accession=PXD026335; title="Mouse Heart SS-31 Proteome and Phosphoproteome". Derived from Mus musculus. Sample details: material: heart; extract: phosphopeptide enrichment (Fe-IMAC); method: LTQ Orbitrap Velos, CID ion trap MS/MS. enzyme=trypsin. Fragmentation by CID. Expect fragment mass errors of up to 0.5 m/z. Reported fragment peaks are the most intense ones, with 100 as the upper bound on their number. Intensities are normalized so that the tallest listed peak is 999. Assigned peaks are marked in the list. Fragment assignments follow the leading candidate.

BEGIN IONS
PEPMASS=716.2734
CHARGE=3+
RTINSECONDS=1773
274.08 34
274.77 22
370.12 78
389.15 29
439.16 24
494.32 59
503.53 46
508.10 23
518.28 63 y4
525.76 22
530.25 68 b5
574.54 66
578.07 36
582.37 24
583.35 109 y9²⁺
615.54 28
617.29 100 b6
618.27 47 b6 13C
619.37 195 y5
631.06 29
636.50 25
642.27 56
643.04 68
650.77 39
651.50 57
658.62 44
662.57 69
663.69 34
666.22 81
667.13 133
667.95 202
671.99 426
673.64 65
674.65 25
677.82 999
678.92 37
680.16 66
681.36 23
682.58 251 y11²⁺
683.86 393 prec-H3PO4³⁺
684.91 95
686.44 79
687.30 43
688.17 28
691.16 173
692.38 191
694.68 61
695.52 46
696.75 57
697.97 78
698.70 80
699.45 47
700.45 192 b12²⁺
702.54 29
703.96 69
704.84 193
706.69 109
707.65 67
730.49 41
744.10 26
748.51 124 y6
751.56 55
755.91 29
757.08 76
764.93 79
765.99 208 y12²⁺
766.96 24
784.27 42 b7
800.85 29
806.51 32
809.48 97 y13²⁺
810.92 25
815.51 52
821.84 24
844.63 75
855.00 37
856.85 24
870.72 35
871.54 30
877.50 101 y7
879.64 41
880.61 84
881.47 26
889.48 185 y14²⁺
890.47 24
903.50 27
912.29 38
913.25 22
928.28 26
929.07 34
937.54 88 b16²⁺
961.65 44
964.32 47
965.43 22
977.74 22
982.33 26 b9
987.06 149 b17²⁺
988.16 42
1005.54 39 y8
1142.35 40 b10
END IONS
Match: SGPQC[+57.0215]SS[+79.9663]PTC[+57.0215]QEETEDVR
Match confidence: 90%
Also possible: SGPQC[+57.0215]S[+79.9663]SPTC[+57.0215]QEETEDVR [5%]
Modifications: carbamidomethylation on C5, phosphorylation on S7 and carbamidomethylation on C10 | Formula: C79H128N25O39PS2 | Monoisotopic mass: 2145.7980 Da | Precursor error: +0.2 ppm | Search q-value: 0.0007 | Protein match: Palmdelphin (Palmd, Q9JHU2) | Location: 379-396 | Species: Mus musculus